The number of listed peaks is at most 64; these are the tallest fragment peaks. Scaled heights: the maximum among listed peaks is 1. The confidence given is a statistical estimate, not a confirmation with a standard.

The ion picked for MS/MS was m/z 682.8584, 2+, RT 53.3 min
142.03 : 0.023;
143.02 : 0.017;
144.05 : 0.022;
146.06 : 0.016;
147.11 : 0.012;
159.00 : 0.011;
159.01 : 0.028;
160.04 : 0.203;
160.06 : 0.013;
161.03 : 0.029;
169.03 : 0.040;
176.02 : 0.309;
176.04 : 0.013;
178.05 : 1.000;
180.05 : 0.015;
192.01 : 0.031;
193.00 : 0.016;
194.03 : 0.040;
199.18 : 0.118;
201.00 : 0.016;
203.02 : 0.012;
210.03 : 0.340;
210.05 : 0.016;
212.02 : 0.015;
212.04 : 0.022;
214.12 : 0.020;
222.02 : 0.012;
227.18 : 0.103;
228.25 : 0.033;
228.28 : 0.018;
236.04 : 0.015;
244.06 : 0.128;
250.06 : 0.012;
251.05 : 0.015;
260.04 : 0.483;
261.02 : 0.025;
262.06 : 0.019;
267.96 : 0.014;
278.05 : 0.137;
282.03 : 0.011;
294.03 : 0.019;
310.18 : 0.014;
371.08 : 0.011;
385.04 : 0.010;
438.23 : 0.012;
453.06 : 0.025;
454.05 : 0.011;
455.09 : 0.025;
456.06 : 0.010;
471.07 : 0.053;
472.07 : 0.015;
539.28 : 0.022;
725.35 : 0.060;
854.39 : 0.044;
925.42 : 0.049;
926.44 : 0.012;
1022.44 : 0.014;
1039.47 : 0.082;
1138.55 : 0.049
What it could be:
#1 LLVNAEGETQYK (0.90)
Formula: C60H97N15O21 | Calculated mass: 1363.6983 Da | Backbone bonds with an ion: 9 of 11 | Measured neutral mass: 1363.702 Da
Peak labels: 199.18 is a2, 227.18 is b2, 1039.47 is y9, 725.35 is y6, 925.42 is y8, 1138.55 is y10, 854.39 is y7, 539.28 is y4, 1022.44 is y9-NH3, 310.18 is y2, 438.23 is y3, 147.11 is y1

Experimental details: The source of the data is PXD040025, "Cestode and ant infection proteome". The analysed material came from Temnothorax nylanderi. The protease used was trypsin. Instrument: Q Exactive HF; fragmentation: HCD.